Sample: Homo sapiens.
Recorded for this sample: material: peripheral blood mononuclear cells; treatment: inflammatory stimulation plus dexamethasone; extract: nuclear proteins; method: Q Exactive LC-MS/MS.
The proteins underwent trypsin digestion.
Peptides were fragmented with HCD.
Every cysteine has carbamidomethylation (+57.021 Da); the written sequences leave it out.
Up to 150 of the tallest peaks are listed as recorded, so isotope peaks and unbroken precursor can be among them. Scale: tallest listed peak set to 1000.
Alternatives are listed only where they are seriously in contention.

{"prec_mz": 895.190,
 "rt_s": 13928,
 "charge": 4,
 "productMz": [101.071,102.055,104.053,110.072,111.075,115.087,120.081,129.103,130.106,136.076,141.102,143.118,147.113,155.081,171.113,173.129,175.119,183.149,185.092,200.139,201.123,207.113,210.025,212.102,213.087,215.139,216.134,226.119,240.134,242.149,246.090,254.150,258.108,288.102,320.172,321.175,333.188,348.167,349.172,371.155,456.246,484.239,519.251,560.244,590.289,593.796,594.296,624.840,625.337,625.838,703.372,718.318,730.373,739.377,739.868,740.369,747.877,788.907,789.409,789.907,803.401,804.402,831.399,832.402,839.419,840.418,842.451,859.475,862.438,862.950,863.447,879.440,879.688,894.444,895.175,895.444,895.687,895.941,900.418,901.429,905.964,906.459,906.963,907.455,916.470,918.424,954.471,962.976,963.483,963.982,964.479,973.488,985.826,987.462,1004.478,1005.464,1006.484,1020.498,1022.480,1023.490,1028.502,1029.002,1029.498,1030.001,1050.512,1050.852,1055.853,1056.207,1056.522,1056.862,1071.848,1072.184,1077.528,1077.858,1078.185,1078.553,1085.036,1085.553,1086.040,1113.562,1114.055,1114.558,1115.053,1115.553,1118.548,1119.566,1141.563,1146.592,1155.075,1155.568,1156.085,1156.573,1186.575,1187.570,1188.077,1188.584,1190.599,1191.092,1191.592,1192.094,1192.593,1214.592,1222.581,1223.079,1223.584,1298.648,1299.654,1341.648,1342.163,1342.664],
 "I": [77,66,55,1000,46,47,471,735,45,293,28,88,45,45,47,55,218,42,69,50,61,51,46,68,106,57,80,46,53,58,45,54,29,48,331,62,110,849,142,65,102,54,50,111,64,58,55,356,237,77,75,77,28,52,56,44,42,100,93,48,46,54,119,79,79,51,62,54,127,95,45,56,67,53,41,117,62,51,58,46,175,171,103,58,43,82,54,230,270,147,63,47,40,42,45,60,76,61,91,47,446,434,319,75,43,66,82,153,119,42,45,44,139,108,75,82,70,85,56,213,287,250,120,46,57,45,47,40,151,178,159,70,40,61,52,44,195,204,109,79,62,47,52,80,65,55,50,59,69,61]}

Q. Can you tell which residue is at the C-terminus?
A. Arginine (R)

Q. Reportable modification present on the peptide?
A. Modifications to report: none.

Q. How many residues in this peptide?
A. Length: 33 residues.

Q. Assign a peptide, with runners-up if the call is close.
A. QVHPDTGISSKAMGIMNSFVNDIFERIAGEASR
Probability: 99%

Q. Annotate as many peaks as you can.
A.
mz,ion
175.12,y1
333.19,y3
519.25,y5
590.29,y6
703.37,y7
859.48,y8
624.84,y11(2+)
739.38,y13(2+)
788.91,y14(2+)
862.44,y15(2+)
905.96,y16(2+)
962.98,y17(2+)
1028.50,y18(2+)
1085.04,y19(2+)
1113.56,y20(2+)
1214.59,y22(2+)
1071.85,y30(3+)
1022.48,b10
1020.50,b28(3+)
842.45,y8-NH3
1118.55,y10-NH3
730.37,y13-H2O(2+)
954.47,y17-NH3(2+)
348.17,b3-NH3
560.24,b5-NH3
718.32,b7-NH3
831.40,b8-NH3
918.42,b9-NH3
1004.48,b10-H2O
1005.46,b10-NH3
101.07,a1
200.14,a2
143.12,int. GI-CO
171.11,int. GI
173.13,int. IS-CO
185.09,int. PD-CO
201.12,int. IS
213.09,int. PD
216.13,int. SK
242.15,int. IAG
246.09,int. MN
258.11,int. AGE
371.16,int. PDTG
484.24,int. PDTGI
102.06,imm. E
104.05,imm. M
110.07,imm. H
120.08,imm. F
111.08,imm. H iso1
349.17,b3-NH3 iso1
625.34,y11(2+) iso1
625.84,y11(2+) iso2
789.41,y14(2+) iso1
789.91,y14(2+) iso2
832.40,b8-NH3 iso1
906.46,y16(2+) iso1
906.96,y16(2+) iso2
963.48,y17(2+) iso1
963.98,y17(2+) iso2
964.48,y17(2+) iso3
1023.49,b10 iso1
1029.00,y18(2+) iso1
1029.50,y18(2+) iso2
1030.00,y18(2+) iso3
1072.18,y30(3+) iso1
1114.06,y20(2+) iso1
1114.56,y20(2+) iso2
1115.05,y20(2+) iso3